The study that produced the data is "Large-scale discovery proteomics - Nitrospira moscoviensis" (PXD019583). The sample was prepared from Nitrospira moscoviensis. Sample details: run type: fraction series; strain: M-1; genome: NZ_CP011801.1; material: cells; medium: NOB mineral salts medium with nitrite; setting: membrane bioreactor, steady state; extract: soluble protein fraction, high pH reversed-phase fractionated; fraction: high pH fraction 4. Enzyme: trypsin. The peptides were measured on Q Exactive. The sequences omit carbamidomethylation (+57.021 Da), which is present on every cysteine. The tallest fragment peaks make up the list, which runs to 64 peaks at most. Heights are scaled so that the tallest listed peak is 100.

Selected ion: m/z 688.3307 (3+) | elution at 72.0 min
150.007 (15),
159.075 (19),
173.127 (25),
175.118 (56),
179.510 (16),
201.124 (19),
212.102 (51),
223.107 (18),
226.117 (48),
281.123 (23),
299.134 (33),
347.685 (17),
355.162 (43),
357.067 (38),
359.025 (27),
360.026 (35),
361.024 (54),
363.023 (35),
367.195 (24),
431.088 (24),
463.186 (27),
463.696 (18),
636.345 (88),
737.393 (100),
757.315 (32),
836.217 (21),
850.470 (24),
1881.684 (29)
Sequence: GTPQEVMGDPNSLTGQYLR 0.90
Modifications: none; Molecular formula: C87H139N25O31S; Residues the ladder does not order: G1-T2, P3-S12, G15-L18
Identified fragments:
150.007 (15) <?>,
159.075 (19) <b2>,
173.127 (25) <?>,
175.118 (56) <y1>,
179.510 (16) <?>,
201.124 (19) <?>,
212.102 (51) <?>,
223.107 (18) <?>,
226.117 (48) <?>,
281.123 (23) <internal-PNS-H2O>,
299.134 (33) <internal-PNS>,
347.685 (17) <?>,
355.162 (43) <internal-PQE>,
357.067 (38) <?>,
359.025 (27) <?>,
360.026 (35) <?>,
361.024 (54) <?>,
363.023 (35) <?>,
367.195 (24) <?>,
431.088 (24) <?>,
463.186 (27) <?>,
463.696 (18) <?>,
636.345 (88) <y5>,
737.393 (100) <y6>,
757.315 (32) <?>,
836.217 (21) <?>,
850.470 (24) <y7>,
1881.684 (29) <?>